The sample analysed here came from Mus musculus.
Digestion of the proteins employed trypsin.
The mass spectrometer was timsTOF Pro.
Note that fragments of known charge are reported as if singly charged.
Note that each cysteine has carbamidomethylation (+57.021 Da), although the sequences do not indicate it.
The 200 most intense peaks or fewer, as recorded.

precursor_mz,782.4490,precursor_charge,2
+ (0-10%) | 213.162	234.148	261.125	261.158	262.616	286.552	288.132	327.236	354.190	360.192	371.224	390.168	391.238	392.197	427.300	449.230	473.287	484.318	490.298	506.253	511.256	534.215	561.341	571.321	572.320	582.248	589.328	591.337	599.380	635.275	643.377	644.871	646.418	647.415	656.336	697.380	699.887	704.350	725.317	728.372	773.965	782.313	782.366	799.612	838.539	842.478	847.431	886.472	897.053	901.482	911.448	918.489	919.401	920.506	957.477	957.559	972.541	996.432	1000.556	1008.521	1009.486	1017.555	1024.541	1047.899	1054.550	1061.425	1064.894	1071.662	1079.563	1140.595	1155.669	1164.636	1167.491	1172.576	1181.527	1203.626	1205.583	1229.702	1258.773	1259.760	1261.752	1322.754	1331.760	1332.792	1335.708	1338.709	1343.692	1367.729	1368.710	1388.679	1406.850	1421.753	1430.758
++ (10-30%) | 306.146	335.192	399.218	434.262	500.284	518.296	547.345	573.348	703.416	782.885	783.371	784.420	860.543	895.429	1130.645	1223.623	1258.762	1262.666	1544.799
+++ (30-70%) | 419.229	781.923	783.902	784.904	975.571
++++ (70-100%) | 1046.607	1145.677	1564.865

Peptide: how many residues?
The peptide is 14 residues long.

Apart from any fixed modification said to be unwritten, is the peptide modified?
Yes. Present: hydroxyisobutyrylation on K8.

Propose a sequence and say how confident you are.
1. SAFLVADK[+86.0368]VIVTSK | 0.90

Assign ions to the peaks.
234.148 y2 +SK; 335.192 y3 +T; 434.262 y4 +V; 547.345 y5 +I; 646.418 y6 +V; 860.543 y7 +K[+86.0368]; 975.571 y8 +D; 1046.607 y9 +A; 1145.677 y10 +V; 573.348 y10^2+; 1258.762 y11 +L; 703.416 y12^2+ +F; 306.146 b3 +SAF; 419.229 b4 +L; 518.296 b5 +V; 589.328 b6 +A; 704.350 b7 +D; 918.489 b8 +K[+86.0368]; 1017.555 b9 +V; 1130.645 b10 +I; 1229.702 b11 +V; 957.559 y8-18; 288.132 b3-18; 500.284 b5-18; 571.321 b6-18; 490.298 a5; 561.341 a6; 261.158 int. FL; 1259.760 y11 isotope

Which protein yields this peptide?
Endoplasmin (Hsp90b1, P08113), residues 201 to 214.

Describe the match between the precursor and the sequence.
The calculated value is m/z 782.4533, and the resulting error is -5.4 ppm.